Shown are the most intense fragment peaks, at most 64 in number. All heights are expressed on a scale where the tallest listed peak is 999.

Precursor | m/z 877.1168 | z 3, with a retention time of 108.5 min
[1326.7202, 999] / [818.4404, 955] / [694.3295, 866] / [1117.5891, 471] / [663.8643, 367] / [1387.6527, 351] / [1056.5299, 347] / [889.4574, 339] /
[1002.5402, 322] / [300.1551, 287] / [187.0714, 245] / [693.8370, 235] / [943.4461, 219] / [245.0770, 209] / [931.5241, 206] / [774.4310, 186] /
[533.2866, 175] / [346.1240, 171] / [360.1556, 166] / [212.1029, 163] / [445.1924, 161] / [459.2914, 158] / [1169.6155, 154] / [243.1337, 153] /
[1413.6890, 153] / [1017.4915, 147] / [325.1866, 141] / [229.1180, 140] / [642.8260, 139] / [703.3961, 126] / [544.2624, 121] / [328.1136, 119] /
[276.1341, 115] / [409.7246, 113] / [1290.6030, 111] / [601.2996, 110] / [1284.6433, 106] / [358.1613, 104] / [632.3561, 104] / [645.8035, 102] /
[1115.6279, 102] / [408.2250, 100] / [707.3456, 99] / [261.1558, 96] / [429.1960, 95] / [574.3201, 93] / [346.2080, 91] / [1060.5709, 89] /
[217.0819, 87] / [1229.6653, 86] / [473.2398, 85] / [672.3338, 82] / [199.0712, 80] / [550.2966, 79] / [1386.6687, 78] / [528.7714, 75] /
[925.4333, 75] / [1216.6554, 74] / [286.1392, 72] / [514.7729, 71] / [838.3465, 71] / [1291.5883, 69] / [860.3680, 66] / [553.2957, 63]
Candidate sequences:
1. FQMAHGGTLLLDEVGELPFDLQAK | 99%
Elemental formula: C119H185N29O36S | Precursor error: +1.1 ppm | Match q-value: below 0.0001 | Measured neutral mass: 2628.329 Da
Labelled peaks: 346.2080 (y3); 459.2914 (y4); 574.3201 (y5); 818.4404 (y7); 409.7246 (y7 2+); 931.5241 (y8); 1060.5709 (y9); 1117.5891 (y10); 1216.6554 (y11); 276.1341 (b2); 943.4461 (b9); 1056.5299 (b10); 528.7714 (b10 2+); 1169.6155 (b11); 1284.6433 (b12); 642.8260 (b12 2+); 1413.6890 (b13); 707.3456 (b13 2+); 550.2966 (y10-H2O 2+); 925.4333 (b9-H2O); 286.1392 (internal EVG); 358.1613 (internal LDE); 360.1556 (internal PFD); 473.2398 (internal LPFD); 601.2996 (internal PFDLQ); 672.3338 (internal PFDLQA)
Apparently also in the isolation window: DALEPNLLDAAVGMVAR/2 at m/z 877.96, with 187.0714 (b2); 300.1551 (b3); 429.1960 (b4); 533.2866 (y5); 632.3561 (y6); 703.3961 (y7); 774.4310 (y8); 889.4574 (y9); 1002.5402 (y10); 1115.6279 (y11); 1229.6653 (y12); 1326.7202 (y13)

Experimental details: Sample organism: Myxococcus xanthus DK 1622. The sample: strain: DK1622 derivative. The protease here was trypsin. Acquired on Q Exactive.